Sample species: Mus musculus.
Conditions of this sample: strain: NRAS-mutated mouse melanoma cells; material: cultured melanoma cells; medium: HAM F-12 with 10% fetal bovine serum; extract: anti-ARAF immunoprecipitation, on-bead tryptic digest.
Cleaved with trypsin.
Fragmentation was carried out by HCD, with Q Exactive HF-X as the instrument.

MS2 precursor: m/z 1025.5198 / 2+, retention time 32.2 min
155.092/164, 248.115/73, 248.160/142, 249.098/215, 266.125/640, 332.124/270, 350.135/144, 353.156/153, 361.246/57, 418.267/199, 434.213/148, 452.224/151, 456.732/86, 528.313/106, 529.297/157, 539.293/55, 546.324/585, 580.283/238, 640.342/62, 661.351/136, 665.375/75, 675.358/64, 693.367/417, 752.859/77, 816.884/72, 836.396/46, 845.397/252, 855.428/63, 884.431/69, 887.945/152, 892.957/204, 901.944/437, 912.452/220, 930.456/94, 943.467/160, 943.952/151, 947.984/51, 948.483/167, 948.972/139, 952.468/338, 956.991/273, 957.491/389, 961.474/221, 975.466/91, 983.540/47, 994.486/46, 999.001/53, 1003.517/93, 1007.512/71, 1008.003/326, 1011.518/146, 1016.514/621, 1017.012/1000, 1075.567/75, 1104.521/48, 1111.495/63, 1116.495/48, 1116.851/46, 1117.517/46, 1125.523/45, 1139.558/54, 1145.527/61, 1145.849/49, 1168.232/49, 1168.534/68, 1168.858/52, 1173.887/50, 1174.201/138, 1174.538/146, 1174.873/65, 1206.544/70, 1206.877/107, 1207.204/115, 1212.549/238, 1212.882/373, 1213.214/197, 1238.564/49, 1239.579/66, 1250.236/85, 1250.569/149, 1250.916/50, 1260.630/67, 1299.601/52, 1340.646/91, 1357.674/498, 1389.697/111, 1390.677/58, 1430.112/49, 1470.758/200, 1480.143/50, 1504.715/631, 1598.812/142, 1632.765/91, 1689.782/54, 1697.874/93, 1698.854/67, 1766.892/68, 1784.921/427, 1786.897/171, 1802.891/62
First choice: HQSVQLPREGQEDQGLTK (0.99)
Formula: C85H140N28O31; Precursor mass error: +0.5 ppm; From protein: Polypyrimidine tract-binding protein 1 (Ptbp1, P17225); Order taken from the database: P7-R8, G10-Q11
Peak assignments: 248.12 is b2-H2O; 248.16 is y2; 249.10 is b2-NH3; 266.13 is b2; 353.16 is b3; 361.25 is y3; 418.27 is y4; 434.21 is b4-H2O; 452.22 is b4; 528.31 is y5-H2O; 529.30 is y5-NH3; 546.32 is y5; 580.28 is b5; 661.35 is y6; 665.38 is a6; 675.36 is b6-H2O; 693.37 is b6; 752.86 is b13++; 816.88 is b14++; 836.40 is b15-H2O++; 845.40 is b15++; 884.43 is y16-NH3++; 892.96 is y16++; 901.94 is b16++; 943.47 is b17-H2O++; 943.95 is b17-NH3++; 947.98 is y17-H2O++; 948.48 is y17-NH3++; 952.47 is b17++; 956.99 is y17++; 957.49 is y17++ M+1; 975.47 is y9; 1016.51 is p-H2O++; 1017.01 is p-NH3++; 1075.57 is b9; 1104.52 is y10; 1260.63 is b11; 1340.65 is y12-NH3; 1357.67 is y12; 1389.70 is b12; 1470.76 is y13; 1504.72 is b13; 1598.81 is y14; 1632.77 is b14; 1689.78 is b15; 1697.87 is y15; 1766.89 is y16-H2O; 1784.92 is y16; 1802.89 is b16